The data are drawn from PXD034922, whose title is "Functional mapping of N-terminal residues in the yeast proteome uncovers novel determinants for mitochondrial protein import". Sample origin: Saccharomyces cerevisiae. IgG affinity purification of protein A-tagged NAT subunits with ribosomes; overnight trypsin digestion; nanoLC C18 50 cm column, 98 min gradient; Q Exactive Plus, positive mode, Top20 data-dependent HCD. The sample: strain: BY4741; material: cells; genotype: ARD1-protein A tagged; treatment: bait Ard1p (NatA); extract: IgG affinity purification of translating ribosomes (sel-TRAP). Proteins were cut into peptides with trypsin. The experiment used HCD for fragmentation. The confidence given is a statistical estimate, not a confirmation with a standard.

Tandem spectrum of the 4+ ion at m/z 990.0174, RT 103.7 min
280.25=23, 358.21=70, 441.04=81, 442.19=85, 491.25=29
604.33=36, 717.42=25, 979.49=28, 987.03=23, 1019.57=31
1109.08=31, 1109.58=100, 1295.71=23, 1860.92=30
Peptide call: IVLDYLSGLDPTQDPIPFIWTNYYLSQHFLFLK (prob. 60%)
Precursor neutral mass: 3956.040 Da
Assigned peaks:
mz,ion
358.21,internal-IPF
442.19,internal-DPTQ
604.33,b(5)
717.42,b(6)
987.03,y(15)++
1019.57,y(8)
1109.08,y(17)++
1295.71,y(10)